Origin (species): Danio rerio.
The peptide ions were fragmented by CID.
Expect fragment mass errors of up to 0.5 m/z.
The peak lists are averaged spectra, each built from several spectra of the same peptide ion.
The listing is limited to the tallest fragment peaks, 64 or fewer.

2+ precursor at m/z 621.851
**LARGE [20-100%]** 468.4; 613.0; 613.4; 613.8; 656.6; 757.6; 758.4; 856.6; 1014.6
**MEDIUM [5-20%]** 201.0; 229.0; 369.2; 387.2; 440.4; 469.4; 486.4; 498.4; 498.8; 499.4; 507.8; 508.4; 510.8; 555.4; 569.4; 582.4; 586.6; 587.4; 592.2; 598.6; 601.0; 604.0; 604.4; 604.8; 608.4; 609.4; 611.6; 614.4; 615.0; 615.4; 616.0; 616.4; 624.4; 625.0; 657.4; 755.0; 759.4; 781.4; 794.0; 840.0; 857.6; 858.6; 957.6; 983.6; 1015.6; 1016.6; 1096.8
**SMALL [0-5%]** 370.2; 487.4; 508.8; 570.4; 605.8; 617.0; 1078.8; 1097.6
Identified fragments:
mz,ion
656.6,y6
757.6,y7 +T
856.6,y8 +V
957.6,y9 +T
1014.6,y10 +G
507.8,y10²⁺
229.0,b2 +DI
387.2,b4 +GT
486.4,b5 +V
587.4,b6 +T
983.6,b10
1096.8,b11 +I
369.2,b4-H2O
468.4,b5-H2O
569.4,b6-H2O
1078.8,b11-H2O
613.0,prec-H2O²⁺
469.4,b5-H2O+i
487.4,b5+i
570.4,b6-H2O+i
657.4,y6+i
758.4,y7+i
857.6,y8+i
1015.6,y10+i
What it could be:
1. DIGTVTPEGLIK, probability 99%
PTMs: none
Formula: C55H95N13O19
Theoretical neutral mass: 1241.6867 Da
Bond coverage: 7 of 11